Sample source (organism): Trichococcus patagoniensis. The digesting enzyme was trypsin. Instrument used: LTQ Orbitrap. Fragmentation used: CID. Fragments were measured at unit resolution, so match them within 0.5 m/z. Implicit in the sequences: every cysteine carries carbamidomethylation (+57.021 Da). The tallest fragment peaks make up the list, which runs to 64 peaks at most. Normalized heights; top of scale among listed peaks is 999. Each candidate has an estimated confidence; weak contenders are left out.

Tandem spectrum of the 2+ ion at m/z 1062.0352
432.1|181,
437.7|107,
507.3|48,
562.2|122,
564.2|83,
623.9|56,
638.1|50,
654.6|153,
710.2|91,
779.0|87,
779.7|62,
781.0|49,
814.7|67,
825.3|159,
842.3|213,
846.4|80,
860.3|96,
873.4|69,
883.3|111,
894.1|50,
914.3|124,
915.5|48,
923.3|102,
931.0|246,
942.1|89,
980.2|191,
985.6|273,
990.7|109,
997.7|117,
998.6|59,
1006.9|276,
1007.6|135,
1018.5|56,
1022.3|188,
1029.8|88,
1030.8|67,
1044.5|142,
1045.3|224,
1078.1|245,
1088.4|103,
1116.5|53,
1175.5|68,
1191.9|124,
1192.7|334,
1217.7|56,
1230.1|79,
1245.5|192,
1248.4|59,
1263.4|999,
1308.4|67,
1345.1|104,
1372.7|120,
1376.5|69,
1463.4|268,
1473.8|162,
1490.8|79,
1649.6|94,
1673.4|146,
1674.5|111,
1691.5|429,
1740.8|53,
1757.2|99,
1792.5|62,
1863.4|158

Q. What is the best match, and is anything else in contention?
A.
#1 SGDTLWSIANANNM(ox)TVTALK	99%

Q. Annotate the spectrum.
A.
ion	m/z
y4	432.1
y7	779.0
y10	1078.1
y11	1192.7
y12	1263.4
y13	1376.5
y14	1463.4
y15	1649.6
y15²⁺	825.3
y19²⁺	1018.5
b8	860.3
b9	931.0
b10	1045.3
b11	1116.5
b12	1230.1
b16	1691.5
b17	1792.5
y11-NH3	1175.5
b8-H2O	842.3
b16-H2O	1673.4

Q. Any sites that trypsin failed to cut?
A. No missed sites.

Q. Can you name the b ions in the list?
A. b8, b9, b10, b11, b12, b16 and b17.

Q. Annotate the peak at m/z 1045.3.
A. The peak at m/z 1045.3 belongs to b10, i.e. the first 10 residues (SGDTLWSIAN), charge 1+.

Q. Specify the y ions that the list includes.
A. y4, y7, y10, y11, y12, y13, y14, y15 and y19.